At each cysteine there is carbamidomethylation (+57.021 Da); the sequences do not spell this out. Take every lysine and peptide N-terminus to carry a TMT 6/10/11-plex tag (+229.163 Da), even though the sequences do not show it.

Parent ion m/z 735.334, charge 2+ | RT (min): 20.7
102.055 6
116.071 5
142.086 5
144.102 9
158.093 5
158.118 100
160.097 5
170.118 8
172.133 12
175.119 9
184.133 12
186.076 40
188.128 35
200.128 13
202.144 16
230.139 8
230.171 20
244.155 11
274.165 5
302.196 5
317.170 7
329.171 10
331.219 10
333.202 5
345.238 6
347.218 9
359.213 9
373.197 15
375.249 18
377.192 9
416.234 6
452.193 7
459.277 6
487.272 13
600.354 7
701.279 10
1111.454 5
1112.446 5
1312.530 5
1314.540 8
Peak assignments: 102.055 is immonium E; 158.093 is y1-NH3; 175.119 is y1; 230.171 is cleaved tag; 331.219 is a1; 359.213 is b1; 416.234 is b2; 452.193 is y3; 459.277 is a3; 487.272 is b3; 600.354 is b4; 1111.454 is y9
Matches:
1. EGALCEENM[+31.9898]R: 0.90
Mods: dioxidation on M9
Formula: C54[13C]4H97N16[15N]O23S2
Calculated mass: 1468.6489 Da
Bonds covered: 6 of 9
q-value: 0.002
Protein's organism: Mus musculus
Measured neutral mass: 1468.653 Da
Order not fixed by the main ion series: C5-E7, N8-M9

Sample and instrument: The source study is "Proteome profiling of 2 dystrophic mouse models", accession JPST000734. The sample was sourced from Mus musculus. The digestion used trypsin. Peptides were fragmented with HCD and the spectra were recorded on Q Exactive.